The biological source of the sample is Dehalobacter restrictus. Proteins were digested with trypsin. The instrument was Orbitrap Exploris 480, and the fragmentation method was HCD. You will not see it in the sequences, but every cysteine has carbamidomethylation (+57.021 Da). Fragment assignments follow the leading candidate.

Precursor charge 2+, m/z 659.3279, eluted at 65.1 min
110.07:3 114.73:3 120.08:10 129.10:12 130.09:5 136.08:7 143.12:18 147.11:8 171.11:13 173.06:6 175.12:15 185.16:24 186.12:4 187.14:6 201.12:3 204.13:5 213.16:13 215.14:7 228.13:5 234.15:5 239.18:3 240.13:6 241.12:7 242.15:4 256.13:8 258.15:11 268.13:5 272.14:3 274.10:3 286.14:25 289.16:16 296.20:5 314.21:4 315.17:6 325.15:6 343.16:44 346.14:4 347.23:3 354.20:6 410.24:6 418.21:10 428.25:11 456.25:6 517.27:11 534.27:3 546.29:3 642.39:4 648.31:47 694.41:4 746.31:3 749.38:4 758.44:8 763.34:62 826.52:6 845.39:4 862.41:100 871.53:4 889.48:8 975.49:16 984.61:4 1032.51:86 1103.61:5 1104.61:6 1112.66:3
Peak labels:
175.12	y1
289.16	y2
418.21	y3
517.27	y4
648.31	y5
763.34	y6
862.41	y7
975.49	y8
1032.51	y9
173.06	b2
286.14	b3
343.16	b4
456.25	b5
746.31	y6-NH3
845.39	y7-NH3
268.13	b3-H2O
325.15	b4-H2O
258.15	a3
315.17	a4
428.25	a5
143.12	internal-GI-CO
171.11	internal-GI
185.16	internal-IV-CO
213.16	internal-IV
228.13	internal-GIG
346.14	internal-VDM
Peptide call: N(deam)GIGIVDMVENR, 0.99
Modifications: deamidation on N1
Monoisotopic mass: 1316.6395 Da
Precursor mass error: +1.4 ppm
Share of listed intensity explained: 74%
Cleavages seen: 10 of 11
Protein match: Argininosuccinate synthase (argG, A0A857DFM7)
Taxon: Dehalobacter restrictus
Precursor neutral mass: 1316.641 Da